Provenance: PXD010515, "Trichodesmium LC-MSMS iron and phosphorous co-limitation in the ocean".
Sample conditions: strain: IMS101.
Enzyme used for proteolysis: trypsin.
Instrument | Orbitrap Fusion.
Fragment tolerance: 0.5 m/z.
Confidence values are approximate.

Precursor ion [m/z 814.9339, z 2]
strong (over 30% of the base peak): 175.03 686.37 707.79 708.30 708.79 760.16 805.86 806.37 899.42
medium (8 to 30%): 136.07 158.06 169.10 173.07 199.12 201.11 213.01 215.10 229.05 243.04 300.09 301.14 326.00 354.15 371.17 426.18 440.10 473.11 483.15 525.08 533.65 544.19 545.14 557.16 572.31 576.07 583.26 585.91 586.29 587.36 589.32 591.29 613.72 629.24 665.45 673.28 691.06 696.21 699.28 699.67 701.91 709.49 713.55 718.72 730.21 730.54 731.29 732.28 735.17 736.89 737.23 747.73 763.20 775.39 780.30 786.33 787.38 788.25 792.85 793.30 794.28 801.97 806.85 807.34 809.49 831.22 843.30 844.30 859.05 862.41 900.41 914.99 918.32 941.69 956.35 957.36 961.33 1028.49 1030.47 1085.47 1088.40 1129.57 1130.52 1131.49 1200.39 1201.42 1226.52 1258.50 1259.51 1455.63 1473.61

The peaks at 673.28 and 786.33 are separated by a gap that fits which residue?
Delta = 113.05; match: leucine or isoleucine (L/I) (residue mass 113.08).

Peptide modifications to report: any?
None to report.

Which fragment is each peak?
175.03: y1, 544.19: y5, 673.28: y6, 786.33: y7, 899.42: y8, 1028.49: y9, 1129.57: y10, 1258.50: y11, 708.30: y12++, 215.10: b2, 371.17: b3, 730.21: b6, 843.30: b7, 956.35: b8, 1085.47: b9, 229.05: y2-NH3, 300.09: y3-NH3, 354.15: b3-NH3, 483.15: b4-NH3, 583.26: b5-H2O, 805.86: prec-H2O++, 545.14: y5 13C, 787.38: y7 13C, 900.41: y8 13C

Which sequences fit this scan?
VDRETELIENLAAR
Posterior probability: 0.99
Next best: n/a